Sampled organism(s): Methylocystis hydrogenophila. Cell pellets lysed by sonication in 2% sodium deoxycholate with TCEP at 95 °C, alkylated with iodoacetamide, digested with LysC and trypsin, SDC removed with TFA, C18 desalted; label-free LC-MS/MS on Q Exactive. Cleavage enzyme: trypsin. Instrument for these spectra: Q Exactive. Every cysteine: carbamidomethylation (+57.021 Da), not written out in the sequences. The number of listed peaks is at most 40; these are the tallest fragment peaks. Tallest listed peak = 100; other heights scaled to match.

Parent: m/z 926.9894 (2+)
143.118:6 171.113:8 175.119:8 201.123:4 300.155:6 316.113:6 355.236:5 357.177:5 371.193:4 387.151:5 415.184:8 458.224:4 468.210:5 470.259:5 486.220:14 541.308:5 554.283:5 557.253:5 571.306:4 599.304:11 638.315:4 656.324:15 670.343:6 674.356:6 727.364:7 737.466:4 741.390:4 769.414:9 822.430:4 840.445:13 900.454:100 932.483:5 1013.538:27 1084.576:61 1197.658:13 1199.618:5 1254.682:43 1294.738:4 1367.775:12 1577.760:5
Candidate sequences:
#1 AVEDALGIAIPENANSIR 0.99
Monoisotopic mass: 1851.9690 Da; Mass error: -2.6 ppm; Bond coverage: 11 of 17; Protein match: Uptake hydrogenase large subunit (EHO51_17480, A0A3G8MAN2); Protein positions: 116-133; Observed mass: 1851.964 Da; Order taken from the database: A1-V2, P11-E12, N13-I17
Ions assigned: 143.118 -> a2; 171.113 -> b2; 175.119 -> y1; 201.123 -> int. SI; 300.155 -> b3; 316.113 -> int. EDA; 355.236 -> int. ALGI; 357.177 -> int. DALG; 415.184 -> b4; 458.224 -> a5; 468.210 -> b5-H2O; 486.220 -> b5; 571.306 -> a6; 599.304 -> b6; 638.315 -> b7-H2O; 656.324 -> b7; 674.356 -> y6; 769.414 -> b8; 822.430 -> b9-H2O; 840.445 -> b9; 900.454 -> y8; 1013.538 -> y9; 1084.576 -> y10; 1197.658 -> y11; 1254.682 -> y12; 1367.775 -> y13